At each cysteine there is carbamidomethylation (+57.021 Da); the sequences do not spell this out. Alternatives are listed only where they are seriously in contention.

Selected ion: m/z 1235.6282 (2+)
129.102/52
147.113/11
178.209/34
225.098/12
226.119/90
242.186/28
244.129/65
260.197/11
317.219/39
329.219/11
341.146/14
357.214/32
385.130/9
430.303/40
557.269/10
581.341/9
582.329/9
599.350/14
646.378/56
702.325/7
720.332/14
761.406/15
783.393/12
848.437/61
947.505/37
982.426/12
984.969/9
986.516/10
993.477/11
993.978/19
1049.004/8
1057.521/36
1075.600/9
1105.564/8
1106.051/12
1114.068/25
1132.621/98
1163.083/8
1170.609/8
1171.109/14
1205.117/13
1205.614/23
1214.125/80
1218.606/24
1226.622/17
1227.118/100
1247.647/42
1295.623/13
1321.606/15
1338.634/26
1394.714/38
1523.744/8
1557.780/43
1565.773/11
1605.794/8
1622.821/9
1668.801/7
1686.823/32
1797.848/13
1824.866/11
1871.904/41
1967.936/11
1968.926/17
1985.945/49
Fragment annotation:
129.10	y1-H2O
147.11	y1
242.19	y2-H2O
260.20	y2
317.22	y3
430.30	y4
646.38	y6
761.41	y7
848.44	y8
947.51	y9
984.97	y18-NH3++
993.48	y18++
993.98	y18++ iso1
1049.00	y19-NH3++
1057.52	y19++
1075.60	y10
1114.07	y20++
1132.62	y11
1170.61	y21++
1171.11	y21++ iso1
1226.62	parent-NH3++
1227.12	parent-NH3++ iso1
1247.65	y12
1557.78	y14
1668.80	y15-H2O
1686.82	y15
1797.85	y16-NH3
1871.90	y17
1967.94	y18-H2O
1968.93	y18-NH3
1985.95	y18
Assignment: (+42.01)-SIIKNGQEYFDGKVSDSELGIK selected as M+1 (likely, 70%) or (+42.01)-SIIKN(+0.98)GQEYFDGKVSDSELGIK (unlikely, 20%)
Observed mass: 2469.242 Da (M+1 peak)

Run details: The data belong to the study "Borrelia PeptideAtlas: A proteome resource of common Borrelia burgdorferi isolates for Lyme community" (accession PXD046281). The sample was taken from Borreliella burgdorferi. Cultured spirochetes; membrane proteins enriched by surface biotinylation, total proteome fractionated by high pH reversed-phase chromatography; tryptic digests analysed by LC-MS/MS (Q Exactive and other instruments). Conditions of this sample: run type: fraction series; strain: B31-5A4; extract: total proteome, high pH reversed-phase fractionation; fraction: fraction 1.